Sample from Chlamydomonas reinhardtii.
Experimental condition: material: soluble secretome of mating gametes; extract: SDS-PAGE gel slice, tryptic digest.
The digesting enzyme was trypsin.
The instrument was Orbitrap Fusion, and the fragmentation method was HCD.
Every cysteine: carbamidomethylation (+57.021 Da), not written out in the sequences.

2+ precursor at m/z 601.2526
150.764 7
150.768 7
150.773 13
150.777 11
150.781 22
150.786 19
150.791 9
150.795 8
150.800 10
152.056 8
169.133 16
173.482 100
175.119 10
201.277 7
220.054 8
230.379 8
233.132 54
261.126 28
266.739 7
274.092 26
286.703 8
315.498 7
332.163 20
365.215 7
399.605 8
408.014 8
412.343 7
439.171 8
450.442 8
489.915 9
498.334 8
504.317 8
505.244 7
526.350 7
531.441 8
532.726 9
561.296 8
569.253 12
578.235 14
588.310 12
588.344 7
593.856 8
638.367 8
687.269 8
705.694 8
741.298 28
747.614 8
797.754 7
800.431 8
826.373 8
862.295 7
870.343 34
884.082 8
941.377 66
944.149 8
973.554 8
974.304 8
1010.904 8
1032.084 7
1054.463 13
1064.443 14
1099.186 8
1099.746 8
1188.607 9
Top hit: M[Oxidation]LAEYENCR
Confidence in the match: 99%
Error: +0.3 ppm | Cleavages seen: 6 of 8 | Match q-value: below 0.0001 | Species: Chlamydomonas reinhardtii | Order not fixed by the main ion series: E6-C8
Fragment matches:
175.119: y1+
578.235: y4+
741.298: y5+
870.343: y6+
941.377: y7+
1054.463: y8+
261.126: b2+
332.163: b3+
233.132: a2+
569.253: parent-CH4SO++